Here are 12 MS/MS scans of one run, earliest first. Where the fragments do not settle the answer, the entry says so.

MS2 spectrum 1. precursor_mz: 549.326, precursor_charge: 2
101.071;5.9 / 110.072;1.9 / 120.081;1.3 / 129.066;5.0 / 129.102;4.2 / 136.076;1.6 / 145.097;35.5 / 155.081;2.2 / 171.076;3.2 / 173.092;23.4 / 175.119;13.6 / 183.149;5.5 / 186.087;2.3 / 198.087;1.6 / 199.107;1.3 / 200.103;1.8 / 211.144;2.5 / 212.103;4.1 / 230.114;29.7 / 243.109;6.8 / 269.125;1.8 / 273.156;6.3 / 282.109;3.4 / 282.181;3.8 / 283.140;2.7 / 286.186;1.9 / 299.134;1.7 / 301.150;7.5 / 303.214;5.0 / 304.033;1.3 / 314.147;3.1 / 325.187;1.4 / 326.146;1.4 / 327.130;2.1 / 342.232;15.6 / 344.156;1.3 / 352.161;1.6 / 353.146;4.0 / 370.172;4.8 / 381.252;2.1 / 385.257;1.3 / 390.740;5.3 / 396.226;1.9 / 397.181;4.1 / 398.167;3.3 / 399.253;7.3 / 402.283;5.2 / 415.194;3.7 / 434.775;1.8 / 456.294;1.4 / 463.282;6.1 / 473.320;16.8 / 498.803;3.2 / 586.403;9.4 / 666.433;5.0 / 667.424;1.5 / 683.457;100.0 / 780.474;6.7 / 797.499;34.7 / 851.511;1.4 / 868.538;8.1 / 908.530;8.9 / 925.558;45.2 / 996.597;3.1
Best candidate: TAGANPIAVKR - near certain, 99%
PTMs: none
Chemical formula: C47H84N16O14
Explained intensity: 92%
Protein match: Chaperonin GroEL (groEL, A0AAI8QI73)
Ions assigned:
- 101.071: internal-AG-CO
- 129.066: internal-AG
- 145.097: a_2
- 155.081: b_2-H2O
- 173.092: b_2
- 175.119: y_1
- 183.149: internal-PI-CO
- 186.087: internal-AN
- 200.103: internal-AGA
- 211.144: internal-PI
- 212.103: b_3-H2O
- 230.114: b_3
- 243.109: internal-GAN
- 273.156: a_4
- 282.181: internal-PIA
- 283.140: b_4-H2O
- 286.186: y_2-NH3
- 301.150: b_4
- 303.214: y_2
- 314.147: internal-AGAN
- 325.187: internal-NPI
- 342.232: y_6(2+)
- 381.252: internal-PIAV
- 385.257: y_3-NH3
- 390.740: y_7-NH3(2+)
- 396.226: internal-ANPI
- 397.181: b_5-H2O
- 398.167: b_5-NH3
- 399.253: y_7(2+)
- 402.283: y_3
- 415.194: b_5
- 434.775: y_8(2+)
- 456.294: y_4-NH3
- 463.282: y_9(2+)
- 473.320: y_4
- 498.803: y_10(2+)
- 586.403: y_5
- 666.433: y_6-NH3
- 683.457: y_6
- 780.474: y_7-NH3
- 797.499: y_7
- 851.511: y_8-NH3
- 868.538: y_8
- 908.530: y_9-NH3
- 925.558: y_9
- 996.597: y_10

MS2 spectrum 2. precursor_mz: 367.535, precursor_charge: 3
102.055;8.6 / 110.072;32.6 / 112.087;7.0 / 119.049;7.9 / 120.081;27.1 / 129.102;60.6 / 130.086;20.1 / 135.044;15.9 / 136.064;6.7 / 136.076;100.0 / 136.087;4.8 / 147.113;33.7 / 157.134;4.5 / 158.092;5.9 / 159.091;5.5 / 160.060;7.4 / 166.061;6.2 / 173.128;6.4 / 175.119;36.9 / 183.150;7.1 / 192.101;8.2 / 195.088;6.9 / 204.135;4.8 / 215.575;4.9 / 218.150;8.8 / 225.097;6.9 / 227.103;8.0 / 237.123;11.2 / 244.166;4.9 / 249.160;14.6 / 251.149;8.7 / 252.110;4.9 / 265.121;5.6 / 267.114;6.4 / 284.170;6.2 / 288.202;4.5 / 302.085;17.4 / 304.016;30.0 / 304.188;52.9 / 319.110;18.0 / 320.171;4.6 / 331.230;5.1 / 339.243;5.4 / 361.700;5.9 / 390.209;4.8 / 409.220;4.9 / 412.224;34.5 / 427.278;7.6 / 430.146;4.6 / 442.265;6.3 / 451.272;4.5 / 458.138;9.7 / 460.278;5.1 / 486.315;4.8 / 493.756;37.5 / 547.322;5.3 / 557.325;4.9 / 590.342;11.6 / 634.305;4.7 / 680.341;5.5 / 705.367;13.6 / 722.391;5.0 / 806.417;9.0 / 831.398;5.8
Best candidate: IYTDYLRR as its M+1 isotope - near certain, 99%
PTMs: none
Chemical formula: C50H78N14O14
Explained intensity: 40%
Protein match: D-lactate dehydrogenase (cytochrome) (HCBAA847_2221, A0AAI8MQB9)
Ions assigned:
- 112.087: imm(R-NH3)
- 136.076: imm(Y)
- 158.092: y_1-NH3
- 175.119: y_1
- 249.160: a_2
- 304.188: y_4(2+)
- 361.700: y_5(2+)
- 412.224: y_6(2+)
- 427.278: y_3-NH3
- 493.756: y_7(2+)
- 590.342: y_4-NH3
- 705.367: y_5-NH3
- 722.391: y_5
- 806.417: y_6-NH3

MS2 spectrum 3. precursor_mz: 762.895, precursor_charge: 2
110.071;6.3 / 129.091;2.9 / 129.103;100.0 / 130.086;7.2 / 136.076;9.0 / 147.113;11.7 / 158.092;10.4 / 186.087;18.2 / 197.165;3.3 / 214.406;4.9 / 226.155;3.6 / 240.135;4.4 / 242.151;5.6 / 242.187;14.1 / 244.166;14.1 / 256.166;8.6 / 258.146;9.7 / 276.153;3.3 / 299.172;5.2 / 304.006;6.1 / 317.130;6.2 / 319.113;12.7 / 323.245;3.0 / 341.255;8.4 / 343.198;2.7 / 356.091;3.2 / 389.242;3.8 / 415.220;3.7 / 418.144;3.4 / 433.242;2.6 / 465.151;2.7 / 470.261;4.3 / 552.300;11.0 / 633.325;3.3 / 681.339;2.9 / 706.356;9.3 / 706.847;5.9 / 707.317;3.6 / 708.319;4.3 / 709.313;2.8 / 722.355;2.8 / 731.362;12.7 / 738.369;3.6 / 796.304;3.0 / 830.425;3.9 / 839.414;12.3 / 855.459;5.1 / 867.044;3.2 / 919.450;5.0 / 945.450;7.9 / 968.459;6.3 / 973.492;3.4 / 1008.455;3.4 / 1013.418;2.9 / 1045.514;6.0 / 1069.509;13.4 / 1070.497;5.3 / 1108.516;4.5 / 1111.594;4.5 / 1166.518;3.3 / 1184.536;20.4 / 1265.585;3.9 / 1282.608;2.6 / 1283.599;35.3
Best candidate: IKVN[Deamidated]TETGEYLEK - near certain, 99%
PTMs: deamidation on N4
Chemical formula: C67H109N15O25
Explained intensity: 57%
Protein match: Elongation factor P (efp, A0AAI8MLU7)
Ions assigned:
- 129.103: y_1-H2O
- 130.086: y_1-NH3
- 136.076: imm(Y)
- 147.113: y_1
- 242.187: b_2
- 258.146: y_2-H2O
- 276.153: y_2
- 323.245: b_3-H2O
- 341.255: b_3
- 343.198: internal-KVN[Deamidated]
- 389.242: y_3
- 552.300: y_4
- 681.339: y_5
- 706.356: y_12(2+)
- 738.369: y_6
- 839.414: y_7
- 968.459: y_8
- 973.492: b_9
- 1069.509: y_9
- 1166.518: y_10-H2O
- 1184.536: y_10
- 1265.585: y_11-H2O
- 1283.599: y_11

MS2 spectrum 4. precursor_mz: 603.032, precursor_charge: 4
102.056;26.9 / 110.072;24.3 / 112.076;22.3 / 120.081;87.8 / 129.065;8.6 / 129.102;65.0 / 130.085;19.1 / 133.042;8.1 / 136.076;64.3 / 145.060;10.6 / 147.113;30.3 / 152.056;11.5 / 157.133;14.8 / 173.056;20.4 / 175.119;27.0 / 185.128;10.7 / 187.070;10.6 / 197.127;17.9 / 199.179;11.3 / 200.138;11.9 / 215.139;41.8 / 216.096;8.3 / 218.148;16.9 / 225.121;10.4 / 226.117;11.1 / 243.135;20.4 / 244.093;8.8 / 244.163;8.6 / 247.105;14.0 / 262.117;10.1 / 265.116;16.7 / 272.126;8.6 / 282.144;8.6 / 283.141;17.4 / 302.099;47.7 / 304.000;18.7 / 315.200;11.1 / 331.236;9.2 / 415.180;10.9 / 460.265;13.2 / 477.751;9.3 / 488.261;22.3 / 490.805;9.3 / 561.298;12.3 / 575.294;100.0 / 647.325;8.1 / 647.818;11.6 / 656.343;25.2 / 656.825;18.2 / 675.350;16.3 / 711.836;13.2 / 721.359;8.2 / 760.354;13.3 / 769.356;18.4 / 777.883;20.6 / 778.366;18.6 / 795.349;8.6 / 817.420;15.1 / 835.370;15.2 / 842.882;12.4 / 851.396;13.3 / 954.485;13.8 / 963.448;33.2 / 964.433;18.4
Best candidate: DGEIEYFNEGTAQHNDKELAK as its M+1 isotope - very likely, 90%
PTMs: none
Chemical formula: C103H154N28O39
Explained intensity: 43%
Protein match: Arylsulfatase (HCBAA847_1113, A0AAI8MMP1)
Ions assigned:
- 102.056: imm(E)
- 110.072: imm(H)
- 120.081: imm(F)
- 129.102: y_1-H2O
- 130.085: y_1-NH3
- 136.076: imm(Y)
- 145.060: a_2
- 147.113: y_1
- 173.056: b_2
- 200.138: y_2-H2O
- 218.148: y_2
- 302.099: b_3
- 331.236: y_3
- 415.180: b_4
- 477.751: y_8(2+)
- 647.325: y_12-H2O(2+)
- 647.818: y_12-NH3(2+)
- 656.343: y_12(2+)
- 769.356: y_14-NH3(2+)
- 777.883: y_14(2+)
- 954.485: y_8

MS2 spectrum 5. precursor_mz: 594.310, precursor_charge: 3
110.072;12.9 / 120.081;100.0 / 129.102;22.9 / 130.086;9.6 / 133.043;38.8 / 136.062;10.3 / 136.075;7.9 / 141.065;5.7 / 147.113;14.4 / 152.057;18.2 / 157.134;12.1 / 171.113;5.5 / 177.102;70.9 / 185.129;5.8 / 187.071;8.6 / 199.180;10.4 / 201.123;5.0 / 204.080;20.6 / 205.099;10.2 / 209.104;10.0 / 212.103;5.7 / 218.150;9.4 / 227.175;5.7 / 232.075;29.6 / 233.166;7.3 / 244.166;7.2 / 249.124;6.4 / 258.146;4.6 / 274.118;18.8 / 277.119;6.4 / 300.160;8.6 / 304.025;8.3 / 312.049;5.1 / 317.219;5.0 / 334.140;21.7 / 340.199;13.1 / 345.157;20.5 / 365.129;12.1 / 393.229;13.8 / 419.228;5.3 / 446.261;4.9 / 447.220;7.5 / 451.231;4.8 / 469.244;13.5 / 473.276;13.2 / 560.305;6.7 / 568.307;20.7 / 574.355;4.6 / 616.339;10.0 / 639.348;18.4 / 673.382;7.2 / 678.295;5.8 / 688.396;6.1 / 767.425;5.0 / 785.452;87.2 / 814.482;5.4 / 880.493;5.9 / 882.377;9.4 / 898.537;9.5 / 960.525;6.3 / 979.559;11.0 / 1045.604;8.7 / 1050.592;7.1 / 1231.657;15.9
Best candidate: GFC[Carbamidomethyl]AIGEFIPNKEVAK as its M+1 isotope - near certain, 99%
PTMs: carbamidomethylation on C3
Chemical formula: C81H126N20O23S
Explained intensity: 76%
Ions assigned:
- 120.081: imm(F)
- 129.102: y_1-H2O
- 130.086: y_1-NH3
- 133.043: imm(C(cam))
- 147.113: y_1
- 157.134: internal-AI-CO
- 171.113: internal-IG
- 177.102: a_2
- 185.129: internal-AI
- 187.071: internal-GE
- 201.123: y_2-NH3
- 204.080: internal-C[Carbamidomethyl]A-CO
- 205.099: b_2
- 212.103: internal-PN
- 218.150: y_2
- 232.075: internal-C[Carbamidomethyl]A
- 249.124: internal-EF-CO
- 258.146: internal-KE
- 277.119: internal-EF
- 317.219: y_3
- 334.140: internal-GEF
- 340.199: internal-PNK
- 345.157: internal-C[Carbamidomethyl]AI
- 365.129: b_3
- 393.229: y_7(2+)
- 446.261: y_4
- 447.220: internal-IGEF
- 469.244: internal-PNKE
- 568.307: internal-PNKEV
- 574.355: y_5
- 616.339: y_11(2+)
- 639.348: internal-PNKEVA
- 688.396: y_6
- 785.452: y_7
- 882.377: b_8
- 898.537: y_8
- 1045.604: y_9
- 1231.657: y_11

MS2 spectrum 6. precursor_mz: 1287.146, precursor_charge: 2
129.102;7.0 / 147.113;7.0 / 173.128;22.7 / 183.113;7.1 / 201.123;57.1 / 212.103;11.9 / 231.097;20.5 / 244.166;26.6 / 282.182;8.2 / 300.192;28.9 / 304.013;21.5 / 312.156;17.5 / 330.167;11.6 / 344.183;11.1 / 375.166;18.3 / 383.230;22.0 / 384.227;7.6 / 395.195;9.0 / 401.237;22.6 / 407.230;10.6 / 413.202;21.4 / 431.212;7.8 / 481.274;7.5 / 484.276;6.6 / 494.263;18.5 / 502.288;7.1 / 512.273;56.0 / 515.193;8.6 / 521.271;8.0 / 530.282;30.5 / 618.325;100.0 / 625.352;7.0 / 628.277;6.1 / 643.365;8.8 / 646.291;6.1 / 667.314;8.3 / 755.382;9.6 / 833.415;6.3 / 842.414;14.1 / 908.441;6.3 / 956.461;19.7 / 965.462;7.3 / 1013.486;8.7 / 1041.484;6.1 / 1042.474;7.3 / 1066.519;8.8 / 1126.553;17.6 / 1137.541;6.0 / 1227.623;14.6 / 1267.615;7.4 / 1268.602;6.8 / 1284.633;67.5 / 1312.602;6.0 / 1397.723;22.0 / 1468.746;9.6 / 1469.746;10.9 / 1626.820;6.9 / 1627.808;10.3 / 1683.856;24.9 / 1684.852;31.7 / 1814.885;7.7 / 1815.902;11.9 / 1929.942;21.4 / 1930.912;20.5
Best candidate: SLVTEIN[Deamidated]MGGTAIGTGINSHPNYPK as its M+1 isotope - toss-up, 60%; SLVTEINMGGTAIGTGINSHPNYPK as its M+2 isotope - long shot, 30%
The 1 Da shift has two readings: isotope or deamidation.
Protein match: Aspartate ammonia-lyase (aspA, A0AAI8QH55)
Ions assigned, taking the likeliest candidate:
- 129.102: y_1-H2O
- 147.113: y_1
- 173.128: a_2
- 183.113: b_2-H2O
- 201.123: b_2
- 212.103: internal-PN
- 231.097: internal-TE
- 244.166: y_2
- 282.182: b_3-H2O
- 300.192: b_3
- 312.156: internal-VTE-H2O
- 330.167: internal-VTE
- 344.183: internal-TEI
- 375.166: internal-PNY
- 383.230: b_4-H2O
- 401.237: b_4
- 407.230: y_3
- 502.288: a_5
- 512.273: b_5-H2O
- 521.271: y_4
- 530.282: b_5
- 618.325: y_5
- 625.352: b_6-H2O
- 643.365: b_6
- 755.382: y_6
- 833.415: y_17-H2O(2+)
- 842.414: y_7
- 956.461: y_8
- 965.462: y_19(2+)
- 1013.486: y_20-NH3(2+)
- 1126.553: y_10
- 1227.623: y_11
- 1267.615: y_12-NH3
- 1284.633: y_12
- 1397.723: y_13
- 1468.746: y_14
- 1469.746: y_14 13C
- 1626.820: y_16
- 1683.856: y_17
- 1684.852: y_17 13C
- 1814.885: y_18
- 1815.902: y_18 13C

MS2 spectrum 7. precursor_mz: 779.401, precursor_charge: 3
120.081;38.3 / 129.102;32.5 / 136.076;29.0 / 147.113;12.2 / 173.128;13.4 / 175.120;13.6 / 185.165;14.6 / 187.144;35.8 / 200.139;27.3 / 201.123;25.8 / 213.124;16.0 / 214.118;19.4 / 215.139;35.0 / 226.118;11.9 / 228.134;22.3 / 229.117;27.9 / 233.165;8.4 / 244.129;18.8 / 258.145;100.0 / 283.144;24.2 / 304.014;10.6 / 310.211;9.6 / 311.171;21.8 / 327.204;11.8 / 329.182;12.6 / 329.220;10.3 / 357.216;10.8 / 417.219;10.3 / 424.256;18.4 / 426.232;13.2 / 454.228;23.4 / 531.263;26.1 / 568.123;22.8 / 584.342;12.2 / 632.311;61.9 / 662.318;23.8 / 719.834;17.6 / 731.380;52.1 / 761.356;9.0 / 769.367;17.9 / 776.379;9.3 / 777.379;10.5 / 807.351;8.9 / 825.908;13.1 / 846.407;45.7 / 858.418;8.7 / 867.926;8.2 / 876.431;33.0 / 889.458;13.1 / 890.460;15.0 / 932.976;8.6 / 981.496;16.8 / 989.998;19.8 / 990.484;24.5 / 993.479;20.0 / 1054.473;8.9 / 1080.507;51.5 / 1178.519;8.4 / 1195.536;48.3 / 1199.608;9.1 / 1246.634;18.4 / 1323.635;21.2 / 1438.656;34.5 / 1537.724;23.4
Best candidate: SGLVNITIVDKDSFDVTNQNR as its M+1 isotope - near certain, 99%
PTMs: none
Chemical formula: C99H163N29O36
Explained intensity: 71%
Protein match: Molybdopterin biosynthesis protein (HCBAA847_0547, A0AAI8MLF9)
Ions assigned:
- 120.081: imm(F)
- 173.128: internal-VT-CO
- 175.120: y_1
- 187.144: internal-IT-CO
- 200.139: internal-NI-CO
- 201.123: internal-VT
- 214.118: internal-VN
- 215.139: internal-IT
- 228.134: internal-NI
- 244.129: internal-DK
- 258.145: b_3
- 311.171: internal-NIT-H2O
- 327.204: internal-LVN
- 329.182: internal-NIT
- 329.220: a_4
- 357.216: b_4
- 417.219: y_3
- 454.228: b_5-NH3
- 531.263: y_4
- 584.342: b_6
- 632.311: y_5
- 662.318: y_11(2+)
- 719.834: y_12(2+)
- 731.380: y_6
- 769.367: y_13(2+)
- 825.908: y_14(2+)
- 846.407: y_7
- 867.926: y_15-NH3(2+)
- 876.431: y_15(2+)
- 932.976: y_16(2+)
- 989.998: y_17(2+)
- 993.479: y_8
- 1080.507: y_9
- 1178.519: y_10-NH3
- 1195.536: y_10
- 1323.635: y_11
- 1438.656: y_12
- 1537.724: y_13

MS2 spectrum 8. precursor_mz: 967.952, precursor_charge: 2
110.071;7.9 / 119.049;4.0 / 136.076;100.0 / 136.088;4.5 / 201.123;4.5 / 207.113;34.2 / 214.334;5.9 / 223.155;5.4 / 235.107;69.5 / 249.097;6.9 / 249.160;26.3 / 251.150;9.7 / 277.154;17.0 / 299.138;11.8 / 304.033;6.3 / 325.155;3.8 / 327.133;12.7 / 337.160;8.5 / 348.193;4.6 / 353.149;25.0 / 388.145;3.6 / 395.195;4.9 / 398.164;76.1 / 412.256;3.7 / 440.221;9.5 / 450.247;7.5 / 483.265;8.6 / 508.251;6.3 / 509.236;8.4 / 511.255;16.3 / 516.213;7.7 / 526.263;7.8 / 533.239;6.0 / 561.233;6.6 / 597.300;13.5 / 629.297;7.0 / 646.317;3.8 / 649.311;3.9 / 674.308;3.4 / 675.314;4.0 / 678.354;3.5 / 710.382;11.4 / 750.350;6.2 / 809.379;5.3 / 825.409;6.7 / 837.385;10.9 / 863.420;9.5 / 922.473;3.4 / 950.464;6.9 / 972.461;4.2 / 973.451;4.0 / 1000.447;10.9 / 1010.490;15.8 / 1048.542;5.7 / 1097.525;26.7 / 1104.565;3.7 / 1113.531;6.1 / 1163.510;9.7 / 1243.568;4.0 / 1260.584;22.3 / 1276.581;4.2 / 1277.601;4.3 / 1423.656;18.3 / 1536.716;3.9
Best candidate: AYYIYYSGQDLAQHIE as its M+1 isotope - near certain, 99%
PTMs: none
Chemical formula: C90H124N20O28
Explained intensity: 63%
Protein match: Outer membrane efflux protein (tolC, A0AAI8MLS8)
Ions assigned:
- 110.071: imm(H)
- 136.076: imm(Y)
- 207.113: a_2
- 223.155: internal-HI-CO
- 235.107: b_2
- 249.160: internal-YI-CO
- 251.150: internal-HI
- 277.154: internal-YI
- 299.138: internal-YY-CO
- 327.133: internal-YY
- 337.160: internal-AQH
- 388.145: internal-SGQD
- 440.221: internal-YYI
- 450.247: internal-LAQH
- 508.251: y_4-H2O
- 509.236: y_4-NH3
- 511.255: b_4
- 526.263: y_4
- 597.300: y_5
- 710.382: y_6
- 825.409: y_7
- 837.385: b_6
- 1010.490: y_9
- 1097.525: y_10
- 1243.568: y_11-NH3
- 1260.584: y_11
- 1423.656: y_12
- 1536.716: b_13

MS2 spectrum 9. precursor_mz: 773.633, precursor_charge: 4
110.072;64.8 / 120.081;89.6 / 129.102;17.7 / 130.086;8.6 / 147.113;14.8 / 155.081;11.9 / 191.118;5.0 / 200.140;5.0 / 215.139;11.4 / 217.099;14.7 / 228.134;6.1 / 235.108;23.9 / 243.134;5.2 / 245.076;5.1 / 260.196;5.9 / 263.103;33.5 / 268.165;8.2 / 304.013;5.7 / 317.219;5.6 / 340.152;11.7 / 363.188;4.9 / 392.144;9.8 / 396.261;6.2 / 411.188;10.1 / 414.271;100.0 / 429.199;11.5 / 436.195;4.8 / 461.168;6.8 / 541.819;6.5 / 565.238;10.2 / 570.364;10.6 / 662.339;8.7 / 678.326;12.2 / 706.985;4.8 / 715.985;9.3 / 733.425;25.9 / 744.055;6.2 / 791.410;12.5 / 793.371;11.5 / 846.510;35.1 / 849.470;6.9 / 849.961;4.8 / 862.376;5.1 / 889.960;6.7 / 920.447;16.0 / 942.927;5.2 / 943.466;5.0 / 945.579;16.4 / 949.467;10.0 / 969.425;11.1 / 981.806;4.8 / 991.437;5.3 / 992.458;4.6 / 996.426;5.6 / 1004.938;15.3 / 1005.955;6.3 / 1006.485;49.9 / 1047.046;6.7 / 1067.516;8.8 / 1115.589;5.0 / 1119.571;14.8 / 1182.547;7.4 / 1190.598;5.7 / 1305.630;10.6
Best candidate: FDEENNLHWAHSLESAGAHVIYGVPGLK as its M+1 isotope - near certain, 98%
PTMs: none
Chemical formula: C140H204N38O42
Explained intensity: 65%
Protein match: Polyphosphate kinase (ppk, A0AAI8MNP2)
Ions assigned:
- 110.072: imm(H)
- 120.081: imm(F)
- 129.102: y_1-H2O
- 130.086: y_1-NH3
- 147.113: y_1
- 155.081: internal-PG
- 200.140: internal-NL-CO
- 215.139: internal-LE-CO
- 228.134: internal-NL
- 235.108: a_2
- 243.134: internal-LE
- 245.076: internal-DE
- 260.196: y_2
- 263.103: b_2
- 268.165: internal-PGL
- 317.219: y_3
- 392.144: b_3
- 396.261: y_4-H2O
- 414.271: y_4
- 541.819: y_10(2+)
- 570.364: y_6
- 715.985: b_19(3+)
- 733.425: y_7
- 846.510: y_8
- 849.470: y_17(2+)
- 943.466: y_26(3+)
- 945.579: y_9
- 969.425: b_17(2+)
- 981.806: y_27(3+)
- 996.426: b_18-NH3(2+)
- 1004.938: b_18(2+)

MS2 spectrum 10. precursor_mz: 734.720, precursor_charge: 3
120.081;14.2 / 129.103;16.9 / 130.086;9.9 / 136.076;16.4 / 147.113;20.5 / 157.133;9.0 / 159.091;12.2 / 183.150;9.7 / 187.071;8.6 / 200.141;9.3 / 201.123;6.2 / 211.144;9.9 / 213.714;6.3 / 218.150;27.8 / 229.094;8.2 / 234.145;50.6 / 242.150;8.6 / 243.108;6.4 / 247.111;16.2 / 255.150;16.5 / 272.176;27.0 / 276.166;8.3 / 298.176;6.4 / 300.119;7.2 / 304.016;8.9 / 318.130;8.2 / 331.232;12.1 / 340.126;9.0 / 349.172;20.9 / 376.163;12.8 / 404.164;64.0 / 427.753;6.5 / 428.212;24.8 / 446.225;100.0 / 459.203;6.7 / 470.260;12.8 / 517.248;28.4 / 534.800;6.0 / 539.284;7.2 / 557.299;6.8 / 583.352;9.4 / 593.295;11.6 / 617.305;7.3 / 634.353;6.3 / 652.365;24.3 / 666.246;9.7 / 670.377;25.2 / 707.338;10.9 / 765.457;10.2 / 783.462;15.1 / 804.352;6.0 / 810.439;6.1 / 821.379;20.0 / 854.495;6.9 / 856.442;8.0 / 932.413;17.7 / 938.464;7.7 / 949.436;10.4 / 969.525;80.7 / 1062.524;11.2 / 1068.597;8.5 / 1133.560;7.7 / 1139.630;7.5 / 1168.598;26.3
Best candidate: IPLSTASIADVALQNNFPN[Deamidated]SK as its M+1 isotope - very likely, 90%
PTMs: deamidation on N19
Chemical formula: C97H157N25O33
Explained intensity: 62%
Protein match: Type VI secretion protein, VC_A0114 family (HCBAA847_1601, A0AAI8QGN0)
Ions assigned:
- 120.081: imm(F)
- 129.103: y_1-H2O
- 130.086: y_1-NH3
- 147.113: y_1
- 183.150: a_2
- 187.071: internal-AD
- 201.123: internal-LS
- 211.144: b_2
- 229.094: internal-NN
- 234.145: y_2
- 242.150: internal-LQ
- 243.108: internal-QN
- 298.176: internal-PLS
- 300.119: internal-PN[Deamidated]S
- 349.172: y_3
- 376.163: internal-NNF
- 428.212: y_4-H2O
- 446.225: y_4
- 470.260: internal-PLSTA
- 583.352: b_6
- 593.295: y_5
- 652.365: b_7-H2O
- 670.377: b_7
- 707.338: y_6
- 765.457: b_8-H2O
- 783.462: b_8
- 804.352: y_7-NH3
- 821.379: y_7
- 854.495: b_9
- 932.413: y_8-NH3
- 949.436: y_8
- 969.525: b_10
- 1062.524: y_9
- 1068.597: b_11
- 1133.560: y_10
- 1139.630: b_12

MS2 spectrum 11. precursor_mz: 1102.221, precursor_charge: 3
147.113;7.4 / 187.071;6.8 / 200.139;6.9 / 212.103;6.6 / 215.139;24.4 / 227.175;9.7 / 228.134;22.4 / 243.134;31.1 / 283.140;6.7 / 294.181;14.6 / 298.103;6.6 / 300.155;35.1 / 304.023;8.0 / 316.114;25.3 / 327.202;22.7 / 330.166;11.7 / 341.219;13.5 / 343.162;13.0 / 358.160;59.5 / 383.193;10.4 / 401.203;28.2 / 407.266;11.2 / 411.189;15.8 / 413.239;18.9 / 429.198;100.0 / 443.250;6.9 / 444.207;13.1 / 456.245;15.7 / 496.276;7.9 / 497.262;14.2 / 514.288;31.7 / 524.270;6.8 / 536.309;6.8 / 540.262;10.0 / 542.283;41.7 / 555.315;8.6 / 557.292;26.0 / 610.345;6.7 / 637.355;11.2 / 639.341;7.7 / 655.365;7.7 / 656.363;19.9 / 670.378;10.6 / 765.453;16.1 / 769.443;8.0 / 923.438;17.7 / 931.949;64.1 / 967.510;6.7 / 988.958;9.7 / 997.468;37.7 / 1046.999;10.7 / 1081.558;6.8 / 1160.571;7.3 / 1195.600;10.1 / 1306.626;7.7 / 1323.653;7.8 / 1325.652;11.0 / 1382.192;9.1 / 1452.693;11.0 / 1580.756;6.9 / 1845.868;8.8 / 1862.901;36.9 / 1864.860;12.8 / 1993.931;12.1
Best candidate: LEDAIITDINLVMPNAQEQNNSDKTELFK as its M+1 isotope - very likely, 95%
PTMs: none
Chemical formula: C142H231N37O51S
Explained intensity: 87%
Protein match: Secreted protein (hcp, A0AAI8MNA1)
Ions assigned:
- 147.113: y_1
- 187.071: internal-DA
- 200.139: internal-IN-CO
- 212.103: internal-PN
- 215.139: a_2
- 227.175: internal-II
- 228.134: internal-IN
- 243.134: b_2
- 283.140: internal-PNA
- 294.181: y_2
- 298.103: internal-EDA-H2O
- 300.155: internal-DAI
- 316.114: internal-EDA
- 327.202: internal-NLV
- 330.166: a_3
- 341.219: internal-INL
- 343.162: internal-DIN
- 358.160: b_3
- 401.203: a_4
- 407.266: y_3
- 411.189: b_4-H2O
- 413.239: internal-DAII
- 429.198: b_4
- 443.250: internal-IITD
- 444.207: internal-TDIN
- 456.245: internal-DINL
- 514.288: a_5
- 524.270: b_5-H2O
- 536.309: y_4
- 542.283: b_5
- 637.355: y_5
- 655.365: b_6
- 656.363: b_6 13C
- 765.453: y_6
- 923.438: y_16-NH3(2+)
- 931.949: y_16(2+)
- 967.510: y_8
- 988.958: y_17-NH3(2+)
- 997.468: y_17(2+)
- 1046.999: y_18(2+)
- 1081.558: y_9
- 1160.571: y_20(2+)
- 1195.600: y_10
- 1306.626: y_11-NH3
- 1323.653: y_11
- 1325.652: b_24-NH3(2+)
- 1452.693: y_12
- 1580.756: y_13
- 1845.868: y_16-NH3
- 1862.901: y_16
- 1993.931: y_17

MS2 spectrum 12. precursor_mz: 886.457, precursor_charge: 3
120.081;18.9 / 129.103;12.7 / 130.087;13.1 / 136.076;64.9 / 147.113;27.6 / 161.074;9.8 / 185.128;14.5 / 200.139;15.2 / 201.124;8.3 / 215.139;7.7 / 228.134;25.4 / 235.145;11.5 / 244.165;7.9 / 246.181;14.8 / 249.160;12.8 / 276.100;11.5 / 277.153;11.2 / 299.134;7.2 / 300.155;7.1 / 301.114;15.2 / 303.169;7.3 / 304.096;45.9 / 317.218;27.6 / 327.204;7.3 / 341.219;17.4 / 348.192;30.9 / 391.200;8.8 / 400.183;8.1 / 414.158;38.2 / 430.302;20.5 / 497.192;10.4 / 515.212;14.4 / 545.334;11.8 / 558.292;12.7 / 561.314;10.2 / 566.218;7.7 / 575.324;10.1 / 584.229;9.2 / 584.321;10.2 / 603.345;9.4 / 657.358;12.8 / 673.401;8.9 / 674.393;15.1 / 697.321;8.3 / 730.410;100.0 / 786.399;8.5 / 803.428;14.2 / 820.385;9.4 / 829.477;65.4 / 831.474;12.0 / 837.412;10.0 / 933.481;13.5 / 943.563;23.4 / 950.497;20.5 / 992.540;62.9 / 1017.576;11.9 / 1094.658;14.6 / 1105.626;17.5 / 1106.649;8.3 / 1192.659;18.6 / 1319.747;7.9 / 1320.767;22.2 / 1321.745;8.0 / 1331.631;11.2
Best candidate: IAYLNVEFPSNDTSLYVGQDIAVK as its M+1 isotope - near certain, 98%
PTMs: none
Chemical formula: C121H186N28O39
Explained intensity: 66%
Protein match: Periplasmic protein (HCBAA847_1243, A0AAI8MNH4)
Ions assigned:
- 120.081: imm(F)
- 129.103: y_1-H2O
- 130.087: y_1-NH3
- 136.076: imm(Y)
- 147.113: y_1
- 185.128: b_2
- 200.139: internal-LN-CO
- 201.124: internal-SL
- 228.134: internal-LN
- 246.181: y_2
- 249.160: internal-YL-CO
- 277.153: internal-YL
- 299.134: internal-PSN
- 300.155: internal-DIA
- 301.114: internal-GQD
- 317.218: y_3
- 327.204: internal-LNV
- 348.192: b_3
- 391.200: internal-YLN
- 400.183: internal-VGQD
- 430.302: y_4
- 515.212: internal-PSNDT
- 545.334: y_5
- 558.292: b_5-NH3
- 575.324: b_5
- 657.358: b_6-NH3
- 674.393: b_6
- 730.410: y_7
- 786.399: b_7-NH3
- 803.428: b_7
- 829.477: y_8
- 950.497: b_8
- 992.540: y_9
- 1105.626: y_10
- 1192.659: y_11

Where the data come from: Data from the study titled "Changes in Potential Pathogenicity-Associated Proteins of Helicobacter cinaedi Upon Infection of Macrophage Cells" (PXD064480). Sample from Helicobacter cinaedi CCUG 18818 = ATCC BAA-847. Proteome of Helicobacter cinaedi strain BAA-847 was profiled under standard culture conditions and after 24 h infection of M1-type macrophages derived from donor blood, to find proteins linked to pathogenicity and foam cell formation. The sample: strain: ATCC BAA-847. Enzyme used for proteolysis: trypsin. Data were collected on Q Exactive HF.